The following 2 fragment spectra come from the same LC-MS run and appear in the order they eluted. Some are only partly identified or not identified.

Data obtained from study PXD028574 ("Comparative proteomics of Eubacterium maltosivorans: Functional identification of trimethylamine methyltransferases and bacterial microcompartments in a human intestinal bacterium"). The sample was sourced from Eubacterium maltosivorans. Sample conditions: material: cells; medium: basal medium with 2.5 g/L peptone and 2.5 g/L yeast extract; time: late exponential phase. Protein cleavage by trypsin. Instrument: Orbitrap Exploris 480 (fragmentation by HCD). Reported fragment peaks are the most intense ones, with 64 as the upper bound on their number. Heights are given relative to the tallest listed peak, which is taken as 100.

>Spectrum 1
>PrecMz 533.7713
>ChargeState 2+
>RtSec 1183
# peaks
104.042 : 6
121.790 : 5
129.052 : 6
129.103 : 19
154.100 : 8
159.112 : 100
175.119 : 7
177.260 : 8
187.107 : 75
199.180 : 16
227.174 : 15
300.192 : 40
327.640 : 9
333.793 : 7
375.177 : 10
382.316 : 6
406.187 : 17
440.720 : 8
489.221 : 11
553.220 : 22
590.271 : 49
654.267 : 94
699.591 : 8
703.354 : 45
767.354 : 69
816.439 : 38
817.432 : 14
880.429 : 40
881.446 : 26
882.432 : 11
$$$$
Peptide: SVILTM[Oxidation]GC[Propionamide]R
Match confidence: 75%
Precursor neutral mass: 1065.528 Da
Peak assignments: a2+ = 159.112; y1+ = 175.119; b2+ = 187.107; int IL-CO = 199.180; int IL = 227.174; b3+ = 300.192; y5++ = 327.640; y6-H2O++ = 375.177; y3+ = 406.187; y7++ = 440.720; y4-CH4SO+ = 489.221; y4+ = 553.220; y5-CH4SO+ = 590.271; y5+ = 654.267; y6-CH4SO+ = 703.354; y6+ = 767.354; y7-CH4SO+ = 816.439; y7+ = 880.429

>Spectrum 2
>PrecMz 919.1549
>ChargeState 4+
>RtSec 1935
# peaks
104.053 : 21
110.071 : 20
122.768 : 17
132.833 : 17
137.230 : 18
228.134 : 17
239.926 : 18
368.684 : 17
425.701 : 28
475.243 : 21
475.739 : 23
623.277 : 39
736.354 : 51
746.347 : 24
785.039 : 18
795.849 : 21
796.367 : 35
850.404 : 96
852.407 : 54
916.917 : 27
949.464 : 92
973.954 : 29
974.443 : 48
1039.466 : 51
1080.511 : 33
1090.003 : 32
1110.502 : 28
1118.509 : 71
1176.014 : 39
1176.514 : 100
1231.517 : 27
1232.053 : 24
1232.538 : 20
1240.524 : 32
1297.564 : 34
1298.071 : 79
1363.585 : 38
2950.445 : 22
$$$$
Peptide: HNLEEINVMNEDGTMNELAGKYAGMDRYEC[Propionamide]R
Match confidence: 25%
Precursor neutral mass: 3672.590 Da
Peak assignments: imm M = 104.053; imm H = 110.071; int NL = 228.134; b6++ = 368.684; b7++ = 425.701; b8++ = 475.243; b5+ = 623.277; b6+ = 736.354; y13++ = 795.849; b7+ = 850.404; y14++ = 852.407; y15++ = 916.917; b8+ = 949.464; y16++ = 973.954; y17++ = 1039.466; b9+ = 1080.511; y18++ = 1090.003; y19++ = 1118.509; y20++ = 1176.014; y20++ isotope = 1176.514; y21-H2O++ = 1231.517; y21++ = 1240.524; y22++ = 1297.564; y22++ isotope = 1298.071